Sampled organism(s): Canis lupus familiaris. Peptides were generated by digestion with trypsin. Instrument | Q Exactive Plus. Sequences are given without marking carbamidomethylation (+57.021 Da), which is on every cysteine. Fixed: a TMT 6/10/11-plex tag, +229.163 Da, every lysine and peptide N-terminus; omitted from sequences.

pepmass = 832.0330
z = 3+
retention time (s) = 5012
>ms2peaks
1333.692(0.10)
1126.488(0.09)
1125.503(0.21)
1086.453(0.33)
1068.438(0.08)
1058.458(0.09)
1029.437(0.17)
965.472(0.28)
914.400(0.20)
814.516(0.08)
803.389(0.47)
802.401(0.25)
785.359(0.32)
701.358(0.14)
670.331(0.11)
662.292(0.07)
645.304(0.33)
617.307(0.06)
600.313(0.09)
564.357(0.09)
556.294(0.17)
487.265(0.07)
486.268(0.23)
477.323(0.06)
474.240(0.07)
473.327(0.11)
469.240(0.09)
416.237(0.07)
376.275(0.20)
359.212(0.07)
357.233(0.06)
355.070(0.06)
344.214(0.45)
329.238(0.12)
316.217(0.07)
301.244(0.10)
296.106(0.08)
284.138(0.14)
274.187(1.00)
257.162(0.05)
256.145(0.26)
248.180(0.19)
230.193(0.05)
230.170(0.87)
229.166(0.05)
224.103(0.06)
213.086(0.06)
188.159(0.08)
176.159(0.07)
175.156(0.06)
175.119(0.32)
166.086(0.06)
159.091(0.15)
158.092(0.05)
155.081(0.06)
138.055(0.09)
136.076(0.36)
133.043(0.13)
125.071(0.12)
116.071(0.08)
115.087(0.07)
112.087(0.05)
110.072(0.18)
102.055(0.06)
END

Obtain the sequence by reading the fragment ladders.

The precursor's neutral mass is 2493.077 Da, given m/z 832.0330 and charge 3+.

y ions in order from the C-terminus, measured from water plus a proton (19.018):
y1 175.119: +156.101 = R
y2 274.187: +99.068 = V
y4 486.268: +212.081 = possibly D + P (order not shown)
y5 600.313: +114.045 = N
y6 701.358: +101.045 = T
y7 802.401: +101.043 = T
y8 965.472: +163.071 = Y
y9 1125.503: +160.031 = C(+57.02)
What is left from the last y ion to MH+: 1368.58 = an unresolved gap

b series, read from the N-terminus, beginning at a proton (1.007):
b1 344.214: +343.207 = N with the terminal +229.16
b3 556.294: +212.080 = possibly D + P (order not shown)
b4 670.331: +114.037 = N
b5 785.359: +115.028 = D
b6 914.400: +129.041 = E
b7 1029.437: +115.037 = possibly D
b8 1086.453: +57.016 = G

Given the precursor mass, the b ion at 1086.453 and the y ion at 1125.503 break bonds that are 283.14 apart: possibly P + W (order not shown)

Partial sequence: N[212.080]NDE[115.037]G[283.14]CYTTN[212.081]VR.

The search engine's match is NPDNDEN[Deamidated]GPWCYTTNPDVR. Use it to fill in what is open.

The gap of 212.080 is PD, calculated 212.080.
The gap of 115.037 is N[Deamidated], calculated 115.027.
The gap of 283.14 is PW, calculated 283.132.
The gap of 212.081 is PD, calculated 212.080.
Total: 2493.071 Da calculated, 2493.077 Da from the precursor.

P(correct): 99%
Explained peaks:
m/z 175.119: y1 +R
m/z 274.187: y2 +V
m/z 486.268: y4 +PD
m/z 600.313: y5 +N
m/z 701.358: y6 +T
m/z 802.401: y7 +T
m/z 965.472: y8 +Y
m/z 1125.503: y9 +C
m/z 344.214: b1 +N
m/z 556.294: b3 +PD
m/z 670.331: b4 +N
m/z 785.359: b5 +D
m/z 914.400: b6 +E
m/z 1029.437: b7 +N[Deamidated]
m/z 1086.453: b8 +G
m/z 158.092: y1-NH3
m/z 257.162: y2-NH3
m/z 469.240: y4-NH3
m/z 474.240: y8-H2O++
m/z 1068.438: b8-H2O
m/z 316.217: a1
m/z 1058.458: a8
m/z 155.081: internal-GP
m/z 213.086: internal-PD
m/z 256.145: internal-PW-CO
m/z 284.138: internal-PW
m/z 102.055: Imm-E
m/z 112.087: Imm-R-NH3
m/z 133.043: Imm-C(cam)
m/z 136.076: Imm-Y
m/z 159.091: Imm-W
m/z 230.170: whole tag